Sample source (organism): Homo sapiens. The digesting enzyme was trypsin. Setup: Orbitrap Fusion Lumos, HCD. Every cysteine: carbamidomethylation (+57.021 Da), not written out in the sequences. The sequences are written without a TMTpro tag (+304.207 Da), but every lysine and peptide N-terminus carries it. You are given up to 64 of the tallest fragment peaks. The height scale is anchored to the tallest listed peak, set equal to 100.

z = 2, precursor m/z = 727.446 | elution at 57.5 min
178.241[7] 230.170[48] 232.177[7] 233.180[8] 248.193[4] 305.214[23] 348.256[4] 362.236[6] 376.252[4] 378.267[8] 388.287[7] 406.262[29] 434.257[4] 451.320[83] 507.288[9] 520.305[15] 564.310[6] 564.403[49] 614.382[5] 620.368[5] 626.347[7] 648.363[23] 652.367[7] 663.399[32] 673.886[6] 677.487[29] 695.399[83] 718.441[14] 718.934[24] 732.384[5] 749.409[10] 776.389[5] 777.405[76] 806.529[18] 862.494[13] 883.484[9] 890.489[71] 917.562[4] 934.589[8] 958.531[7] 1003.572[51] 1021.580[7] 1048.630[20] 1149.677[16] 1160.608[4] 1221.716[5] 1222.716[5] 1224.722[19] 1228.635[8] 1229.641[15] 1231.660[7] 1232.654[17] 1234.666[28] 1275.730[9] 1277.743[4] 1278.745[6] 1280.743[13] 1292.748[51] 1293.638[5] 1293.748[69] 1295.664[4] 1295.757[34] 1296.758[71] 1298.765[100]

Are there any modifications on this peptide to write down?
No.

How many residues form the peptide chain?
Residue count: 7.

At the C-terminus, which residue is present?
Lysine, K.

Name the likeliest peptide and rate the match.
TNQEILK
Certainty: very strong
Other candidates: none

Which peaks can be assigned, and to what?
305.21 is tag ion | 378.27 is a1 | 406.26 is b1 | 451.32 is y1 | 520.31 is b2 | 564.40 is y2 | 620.37 is a3 | 648.36 is b3 | 677.49 is y3 | 718.44 is p-H2O++ | 718.93 is p-NH3++ | 749.41 is a4 | 777.41 is b4 | 806.53 is y4 | 862.49 is a5 | 890.49 is b5 | 917.56 is y5-NH3 | 934.59 is y5 | 1003.57 is b6 | 1048.63 is y6

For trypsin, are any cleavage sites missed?
No site was missed.

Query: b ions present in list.
b1, b2, b3, b4, b5 and b6.

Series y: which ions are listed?
y1, y2, y3, y4, y5 and y6.

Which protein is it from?
Ral GTPase-activating protein subunit beta (RALGAPB, Q86X10), residues 1174 to 1180.